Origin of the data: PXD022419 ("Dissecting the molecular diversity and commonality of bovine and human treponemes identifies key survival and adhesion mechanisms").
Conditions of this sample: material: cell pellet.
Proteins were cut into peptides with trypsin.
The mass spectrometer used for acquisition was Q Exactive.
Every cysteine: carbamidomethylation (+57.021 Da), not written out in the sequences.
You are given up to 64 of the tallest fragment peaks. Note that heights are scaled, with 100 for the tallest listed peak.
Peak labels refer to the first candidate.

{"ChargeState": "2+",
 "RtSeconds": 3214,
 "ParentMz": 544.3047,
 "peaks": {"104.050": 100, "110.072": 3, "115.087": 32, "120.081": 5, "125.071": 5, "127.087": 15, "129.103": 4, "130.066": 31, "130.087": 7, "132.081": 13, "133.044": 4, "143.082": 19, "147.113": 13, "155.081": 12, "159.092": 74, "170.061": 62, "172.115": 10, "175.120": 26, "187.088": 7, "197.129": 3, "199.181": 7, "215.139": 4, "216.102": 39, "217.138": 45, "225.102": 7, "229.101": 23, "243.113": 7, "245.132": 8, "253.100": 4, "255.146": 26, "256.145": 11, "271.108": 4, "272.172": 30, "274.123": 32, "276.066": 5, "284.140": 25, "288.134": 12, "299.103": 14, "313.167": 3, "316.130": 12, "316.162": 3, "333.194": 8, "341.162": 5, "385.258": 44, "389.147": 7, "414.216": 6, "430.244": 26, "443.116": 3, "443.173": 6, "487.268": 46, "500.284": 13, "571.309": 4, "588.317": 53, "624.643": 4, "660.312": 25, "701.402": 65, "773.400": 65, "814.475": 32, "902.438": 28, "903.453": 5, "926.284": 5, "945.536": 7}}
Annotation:
y1+ +K	147.113
y2+ +W	333.194
y3+ +P	430.244
y4+ +G	487.268
y5+ +T	588.317
y6+ +I	701.402
y7+ +I	814.475
y8+ +M	945.536
b2+ +AA	143.082
b3+ +M	274.123
b5+ +II	500.284
y1-H2O+	129.103
y1-NH3+	130.087
y2-NH3+	316.162
b2-H2O+	125.071
a2+	115.087
internal GP-CO	127.087
internal GP	155.081
internal IT-H2O	197.129
internal IT	215.139
internal MI-CO	217.138
internal MI	245.132
internal PW-CO	256.145
internal PW	284.140
internal GPW	341.162
immonium M	104.050
immonium W	159.092
Candidate: AAMIITGPWK [99%]
Monoisotopic mass: 1086.5896 Da | Mass error: +4.8 ppm | Measured neutral mass: 1086.595 Da | Stretches of unproven order: none